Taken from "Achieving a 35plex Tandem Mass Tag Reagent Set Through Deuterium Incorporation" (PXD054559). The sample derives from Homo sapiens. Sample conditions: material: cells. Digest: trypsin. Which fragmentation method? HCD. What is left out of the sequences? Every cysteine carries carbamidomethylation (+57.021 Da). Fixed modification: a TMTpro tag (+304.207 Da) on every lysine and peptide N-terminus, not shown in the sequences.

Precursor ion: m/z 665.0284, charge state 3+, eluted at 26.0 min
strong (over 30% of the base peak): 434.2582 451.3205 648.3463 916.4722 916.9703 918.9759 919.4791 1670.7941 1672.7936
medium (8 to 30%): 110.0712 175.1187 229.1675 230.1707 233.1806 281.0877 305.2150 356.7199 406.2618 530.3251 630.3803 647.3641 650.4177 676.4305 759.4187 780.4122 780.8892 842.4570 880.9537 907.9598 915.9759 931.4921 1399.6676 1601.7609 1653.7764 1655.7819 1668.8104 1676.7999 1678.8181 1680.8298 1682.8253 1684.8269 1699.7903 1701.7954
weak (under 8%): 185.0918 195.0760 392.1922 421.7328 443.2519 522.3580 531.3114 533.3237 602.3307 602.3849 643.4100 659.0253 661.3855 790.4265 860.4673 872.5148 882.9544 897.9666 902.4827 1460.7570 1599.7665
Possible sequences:
1) EVQETTVTEGAAK + a sodium ion in place of a proton (+21.982 Da) (site open) (highly likely)
Assigned peaks: 305.2150: whole tag, 406.2618: a1, 434.2582: b1, 451.3205: y1, 522.3580: y2, 533.3237: b2, 602.3307: y9++, 650.4177: y4, 659.0253: p-H2O+++, 661.3855: b3, 780.4122: y12++, 790.4265: b4, 902.4827: y6, 1460.7570: y11